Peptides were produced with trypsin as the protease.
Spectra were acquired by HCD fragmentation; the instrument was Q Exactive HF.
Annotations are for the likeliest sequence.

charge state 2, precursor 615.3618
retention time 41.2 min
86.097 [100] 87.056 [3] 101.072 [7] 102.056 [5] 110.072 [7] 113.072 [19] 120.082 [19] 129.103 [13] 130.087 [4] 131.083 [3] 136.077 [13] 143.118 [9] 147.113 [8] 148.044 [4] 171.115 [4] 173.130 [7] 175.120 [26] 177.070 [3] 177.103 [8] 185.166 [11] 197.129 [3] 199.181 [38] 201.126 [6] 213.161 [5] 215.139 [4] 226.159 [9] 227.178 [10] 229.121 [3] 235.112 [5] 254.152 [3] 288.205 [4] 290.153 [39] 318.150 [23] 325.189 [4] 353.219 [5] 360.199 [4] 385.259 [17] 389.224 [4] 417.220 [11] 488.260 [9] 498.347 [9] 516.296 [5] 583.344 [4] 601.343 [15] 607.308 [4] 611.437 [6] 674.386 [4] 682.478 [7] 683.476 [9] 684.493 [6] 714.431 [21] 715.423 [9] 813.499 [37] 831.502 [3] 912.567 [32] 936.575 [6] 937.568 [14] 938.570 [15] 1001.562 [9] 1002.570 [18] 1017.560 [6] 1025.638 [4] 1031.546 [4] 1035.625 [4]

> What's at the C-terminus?
Arginine, R.

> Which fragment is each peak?
86.097 (immonium L/I); 87.056 (immonium N); 101.072 (immonium Q); 175.120 (y1); 177.070 (a1); 185.166 (LV-CO internal); 199.181 (LL-CO internal); 213.161 (LV internal); 227.178 (LL internal); 254.152 (b2-CH4SO); 290.153 (a2); 318.150 (b2); 353.219 (b3-CH4SO); 360.199 (y3); 389.224 (a3); 417.220 (b3); 488.260 (y4); 601.343 (y5); 714.431 (y6); 813.499 (y7); 912.567 (y8); 1025.638 (y9)

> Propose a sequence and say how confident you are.
1. [Carbamidomethyl]-M[Oxidation]LVVLLQANR, probability 0.85

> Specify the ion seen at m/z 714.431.
The peak at m/z 714.431 belongs to y6, i.e. the last 6 residues (LLQANR), charge 1+.

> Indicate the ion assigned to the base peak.
The annotation at m/z 86.097 is immonium L/I, which stands for the immonium ion of leucine or isoleucine.

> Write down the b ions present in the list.
b2 and b3.